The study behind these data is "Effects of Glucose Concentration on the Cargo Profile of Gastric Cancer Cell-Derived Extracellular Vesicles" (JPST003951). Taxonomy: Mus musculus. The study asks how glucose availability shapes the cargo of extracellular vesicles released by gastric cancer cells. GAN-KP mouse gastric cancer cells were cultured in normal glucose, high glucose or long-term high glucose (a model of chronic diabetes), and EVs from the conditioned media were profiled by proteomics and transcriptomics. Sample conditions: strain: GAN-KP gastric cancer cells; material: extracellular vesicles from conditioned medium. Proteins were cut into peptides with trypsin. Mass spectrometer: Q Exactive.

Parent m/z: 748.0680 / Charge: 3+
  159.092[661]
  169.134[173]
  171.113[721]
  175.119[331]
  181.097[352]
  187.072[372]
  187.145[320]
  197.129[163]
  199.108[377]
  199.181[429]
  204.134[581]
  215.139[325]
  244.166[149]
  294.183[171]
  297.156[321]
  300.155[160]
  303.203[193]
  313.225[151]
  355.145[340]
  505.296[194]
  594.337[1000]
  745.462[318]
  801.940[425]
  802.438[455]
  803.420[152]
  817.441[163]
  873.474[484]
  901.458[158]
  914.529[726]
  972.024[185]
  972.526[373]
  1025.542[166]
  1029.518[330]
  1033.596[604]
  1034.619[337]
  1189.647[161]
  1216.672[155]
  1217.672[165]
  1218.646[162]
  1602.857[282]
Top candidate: ADLPTLGFTHFQPAQLTTVGK
Confidence: 90%
Modified residues: none
Formula: C103H160N26O30
Theoretical neutral mass: 2241.1794 Da
Precursor error: +1.2 ppm
Matched intensity: 22%
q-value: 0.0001
Protein: Adenylosuccinate lyase (Adsl, P54822)
Position in protein: 150-170
Organism: Mus musculus
Residues the ladder does not order: A1-D2, P4-H10, F11-Q12, P13-L16, G20-K21
Peak annotations: [(204.134, "y2"), (303.203, "y3"), (505.296, "y5"), (914.529, "y9"), (1189.647, "y11"), (972.024, "y18^2+"), (187.072, "b2"), (300.155, "b3"), (972.526, "y18^2+ M+1")]